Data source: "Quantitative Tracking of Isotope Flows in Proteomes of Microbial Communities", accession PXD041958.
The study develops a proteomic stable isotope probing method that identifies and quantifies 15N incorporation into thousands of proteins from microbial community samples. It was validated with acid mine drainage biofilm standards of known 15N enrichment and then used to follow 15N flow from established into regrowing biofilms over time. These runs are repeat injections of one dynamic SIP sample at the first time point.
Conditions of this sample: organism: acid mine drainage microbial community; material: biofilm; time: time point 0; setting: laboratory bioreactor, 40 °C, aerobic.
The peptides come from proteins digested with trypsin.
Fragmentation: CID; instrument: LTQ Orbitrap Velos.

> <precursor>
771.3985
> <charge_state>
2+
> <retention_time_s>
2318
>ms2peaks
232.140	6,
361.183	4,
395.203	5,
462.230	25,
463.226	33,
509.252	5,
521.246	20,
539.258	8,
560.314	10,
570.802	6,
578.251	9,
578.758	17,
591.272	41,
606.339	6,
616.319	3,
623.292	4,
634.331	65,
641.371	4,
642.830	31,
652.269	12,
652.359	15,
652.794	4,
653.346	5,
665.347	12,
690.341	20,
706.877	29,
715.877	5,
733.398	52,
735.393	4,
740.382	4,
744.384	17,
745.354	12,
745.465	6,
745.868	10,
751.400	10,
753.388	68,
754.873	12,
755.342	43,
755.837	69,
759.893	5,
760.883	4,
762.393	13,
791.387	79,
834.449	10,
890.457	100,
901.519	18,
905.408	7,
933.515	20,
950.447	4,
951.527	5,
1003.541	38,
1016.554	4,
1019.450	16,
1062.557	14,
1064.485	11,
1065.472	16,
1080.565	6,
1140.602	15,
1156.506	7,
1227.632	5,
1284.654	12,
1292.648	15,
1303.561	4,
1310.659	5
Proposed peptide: EKGSHIVTVETEGR (99%)
Mods: none
Theoretical neutral mass: 1540.7845 Da
Intensity explained: 57%
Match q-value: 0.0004
Residues whose order the peaks leave open: G13-R14
What each peak is: y2 (232.140) | y3 (361.183) | int GSHI (395.203) | y4 (462.230) | b5-H2O (521.246) | b5 (539.258) | y10^2+ (570.802) | y5 (591.272) | b6-H2O (634.331) | y12^2+ (642.830) | y6 (690.341) | y13^2+ (706.877) | b7-H2O (733.398) | p-H2O^2+ (762.393) | y7 (791.387) | b8-H2O (834.449) | y8 (890.457) | b9-H2O (933.515) | b9 (951.527) | y9 (1003.541) | b10-H2O (1062.557) | b10 (1080.565) | y10 (1140.602) | y11 (1227.632) | y12 (1284.654) | b12-H2O (1292.648) | b12 (1310.659)